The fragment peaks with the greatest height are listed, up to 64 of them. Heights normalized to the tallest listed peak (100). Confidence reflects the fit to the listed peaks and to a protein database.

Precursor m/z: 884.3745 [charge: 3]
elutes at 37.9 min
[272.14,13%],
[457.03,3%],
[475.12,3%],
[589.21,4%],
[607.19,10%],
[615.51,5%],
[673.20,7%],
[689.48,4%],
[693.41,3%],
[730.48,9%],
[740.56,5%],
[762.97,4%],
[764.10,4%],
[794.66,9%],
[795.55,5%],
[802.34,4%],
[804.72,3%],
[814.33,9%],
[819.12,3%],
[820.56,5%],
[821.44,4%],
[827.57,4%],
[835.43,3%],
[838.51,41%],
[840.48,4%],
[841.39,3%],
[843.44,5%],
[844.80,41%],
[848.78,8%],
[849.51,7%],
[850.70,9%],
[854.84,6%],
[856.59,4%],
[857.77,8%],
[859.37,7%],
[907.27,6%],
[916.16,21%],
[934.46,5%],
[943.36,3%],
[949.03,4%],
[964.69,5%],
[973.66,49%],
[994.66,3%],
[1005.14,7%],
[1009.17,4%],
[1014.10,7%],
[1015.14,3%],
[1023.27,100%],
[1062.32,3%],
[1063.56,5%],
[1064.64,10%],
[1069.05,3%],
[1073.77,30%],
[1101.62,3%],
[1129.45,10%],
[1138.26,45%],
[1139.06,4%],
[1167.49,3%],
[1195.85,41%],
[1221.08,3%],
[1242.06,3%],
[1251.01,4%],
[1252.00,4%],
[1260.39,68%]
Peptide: TRKDQQVEDEDDEELDVTEDEN (confidence 0.99)
Mods: none
Elemental formula: C104H163N29O52
Error: +0.6 ppm
Intensity explained: 65%
Backbone bonds with an ion: 11 of 21
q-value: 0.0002
Protein: CBY1-interacting BAR domain-containing protein 1 (Cibar1, Q8BP22)
Residues: 265-286
Measured neutral mass: 2650.102 Da
Peaks accounted for: [(1023.27, "b17^2"), (1260.39, "b21^2"), (973.66, "b16^2"), (1138.26, "b19^2"), (1195.85, "b20^2"), (838.51, "b7-H2O"), (1073.77, "b18^2"), (916.16, "b15^2"), (1064.64, "b18-H2O^2"), (1129.45, "b19-NH3^2 or b19-H2O^2"), (607.19, "y5"), (794.66, "b13^2"), (730.48, "b12^2"), (859.37, "b14^2"), (934.46, "y8"), (1063.56, "y9"), (856.59, "b7"), (589.21, "y5-H2O")]

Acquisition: The study covers Mus musculus and Rattus norvegicus. Conditions of this sample: material: brain membrane fraction; treatment: affinity purification with anti-GBRG2; method: Orbitrap Elite, CID top10. The proteins underwent trypsin digestion. Expect fragment mass errors of up to 0.5 m/z.